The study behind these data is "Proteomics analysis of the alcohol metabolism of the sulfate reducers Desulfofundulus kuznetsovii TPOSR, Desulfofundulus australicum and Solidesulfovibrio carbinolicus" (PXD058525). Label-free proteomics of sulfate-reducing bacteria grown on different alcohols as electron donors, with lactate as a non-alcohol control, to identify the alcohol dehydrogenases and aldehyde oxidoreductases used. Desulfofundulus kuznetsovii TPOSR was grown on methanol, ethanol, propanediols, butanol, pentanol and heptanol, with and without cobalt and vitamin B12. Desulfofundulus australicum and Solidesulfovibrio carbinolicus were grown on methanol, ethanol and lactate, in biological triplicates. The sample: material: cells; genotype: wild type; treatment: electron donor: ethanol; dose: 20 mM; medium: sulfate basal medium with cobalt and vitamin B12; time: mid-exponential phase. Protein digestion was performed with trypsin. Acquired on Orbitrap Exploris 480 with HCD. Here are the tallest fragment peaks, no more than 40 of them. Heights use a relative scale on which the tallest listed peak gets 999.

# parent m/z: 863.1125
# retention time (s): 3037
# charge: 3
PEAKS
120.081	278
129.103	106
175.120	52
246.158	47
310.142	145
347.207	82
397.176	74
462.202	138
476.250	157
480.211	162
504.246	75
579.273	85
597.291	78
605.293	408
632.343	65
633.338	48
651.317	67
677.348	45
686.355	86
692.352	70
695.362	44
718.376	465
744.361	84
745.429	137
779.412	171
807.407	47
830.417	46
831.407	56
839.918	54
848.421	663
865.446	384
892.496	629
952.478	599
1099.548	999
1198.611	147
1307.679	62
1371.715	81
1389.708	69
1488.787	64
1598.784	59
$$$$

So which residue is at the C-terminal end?
R, arginine.

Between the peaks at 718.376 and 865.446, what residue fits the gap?
For a gap of 147.070, the match is phenylalanine (F), with residue mass 147.068.

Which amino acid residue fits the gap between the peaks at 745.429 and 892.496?
The spacing comes out at 147.067. That corresponds to phenylalanine (F), residue mass 147.068.

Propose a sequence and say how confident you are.
IKGFADLFPPDSTVFSFIEETAR
Assignment confidence: 99%
Could also be: nothing close

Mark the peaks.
{"imm(F)": 120.081, "y1": 175.120, "y2": 246.158, "PPD internal": 310.142, "y3": 347.207, "PPDS internal": 397.176, "y4": 476.250, "PPDSTV internal": 597.291, "y5": 605.293, "b6": 632.343, "b13-H2O++": 686.355, "b13++": 695.362, "y6": 718.376, "b7": 745.429, "y15++": 848.421, "y7": 865.446, "b8": 892.496, "y8": 952.478, "y9": 1099.548, "y10": 1198.611, "b13-H2O": 1371.715, "b13": 1389.708, "b14": 1488.787, "y14": 1598.784}

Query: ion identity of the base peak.
At m/z 1099.548 the ion is y9, which denotes the last 9 residues (FSFIEETAR), charge 1+.

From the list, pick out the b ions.
b6, b7, b8, b13 and b14.